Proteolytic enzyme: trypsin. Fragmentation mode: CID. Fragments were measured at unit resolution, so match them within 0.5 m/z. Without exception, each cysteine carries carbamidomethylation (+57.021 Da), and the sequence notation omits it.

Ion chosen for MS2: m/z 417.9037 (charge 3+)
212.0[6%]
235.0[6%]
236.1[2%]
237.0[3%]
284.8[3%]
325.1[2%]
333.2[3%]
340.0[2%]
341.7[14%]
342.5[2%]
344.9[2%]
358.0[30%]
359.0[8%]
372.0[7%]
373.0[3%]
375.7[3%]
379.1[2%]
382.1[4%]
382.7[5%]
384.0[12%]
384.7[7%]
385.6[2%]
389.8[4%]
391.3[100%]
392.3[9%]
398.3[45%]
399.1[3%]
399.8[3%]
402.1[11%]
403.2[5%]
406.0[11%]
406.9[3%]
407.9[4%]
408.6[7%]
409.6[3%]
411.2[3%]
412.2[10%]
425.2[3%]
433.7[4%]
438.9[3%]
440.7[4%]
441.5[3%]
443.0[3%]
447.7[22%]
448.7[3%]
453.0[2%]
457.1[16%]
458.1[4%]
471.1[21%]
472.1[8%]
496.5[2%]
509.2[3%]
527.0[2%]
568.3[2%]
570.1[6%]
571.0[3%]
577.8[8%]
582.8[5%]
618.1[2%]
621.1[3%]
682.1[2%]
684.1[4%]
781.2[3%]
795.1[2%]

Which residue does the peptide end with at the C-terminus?
The residue is lysine (K).

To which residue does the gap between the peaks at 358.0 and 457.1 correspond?
Taking the difference yields 99.1, in agreement with valine (V), residue mass 99.1.

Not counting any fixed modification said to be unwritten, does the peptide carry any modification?
Modifications to report: none.

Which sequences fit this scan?
PHHVPNIVPNK (confidence 0.99)

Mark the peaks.
ion	m/z
b2	235.0
b6++	341.7
y3	358.0
y3 isotope	359.0
b3	372.0
y7++	391.3
b7++	398.3
y8++	440.7
b8++	447.7
y4	457.1
y4 isotope	458.1
b4	471.1
b4 isotope	472.1
y9++	509.2
y10++	577.8
b6	682.1
y7	781.2

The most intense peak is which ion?
Ion y7++ is the peak at m/z 391.3: the last 7 residues (PNIVPNK), charge 2+.

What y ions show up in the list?
y3, y4, y7, y8, y9 and y10.